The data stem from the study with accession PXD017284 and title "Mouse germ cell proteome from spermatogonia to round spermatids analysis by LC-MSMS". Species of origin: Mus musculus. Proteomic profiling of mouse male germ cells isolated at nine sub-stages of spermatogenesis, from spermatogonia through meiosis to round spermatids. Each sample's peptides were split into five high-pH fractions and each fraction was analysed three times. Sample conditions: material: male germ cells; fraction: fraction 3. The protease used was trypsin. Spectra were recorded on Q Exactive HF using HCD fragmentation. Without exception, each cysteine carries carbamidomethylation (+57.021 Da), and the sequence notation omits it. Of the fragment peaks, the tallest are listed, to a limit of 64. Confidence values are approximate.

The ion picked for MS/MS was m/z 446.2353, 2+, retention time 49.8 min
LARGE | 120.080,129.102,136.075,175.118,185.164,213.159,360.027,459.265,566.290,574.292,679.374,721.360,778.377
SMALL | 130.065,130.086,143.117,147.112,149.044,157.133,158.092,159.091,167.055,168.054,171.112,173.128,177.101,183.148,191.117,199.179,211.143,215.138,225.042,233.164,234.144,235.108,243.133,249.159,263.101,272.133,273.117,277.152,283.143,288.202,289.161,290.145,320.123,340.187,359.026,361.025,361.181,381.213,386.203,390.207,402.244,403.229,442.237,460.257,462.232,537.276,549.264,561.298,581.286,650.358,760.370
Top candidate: IGFDGLGGR (confidence 0.99)
Modifications: none | Calculated mass: 890.4610 Da | Backbone bonds with an ion: 7 of 8 | Taxon: Mus musculus | Order not shown by the fragments: none
Peak labels:
120.08 → imm F
143.12 → a2
158.09 → y1-NH3
171.11 → b2
175.12 → y1
235.11 → internal FD-CO
263.10 → internal FD
272.13 → y3-NH3
289.16 → y3
320.12 → internal GFD
361.18 → y7++
402.24 → y4
442.24 → y5-NH3
459.27 → y5
574.29 → y6
721.36 → y7
760.37 → y8-H2O
778.38 → y8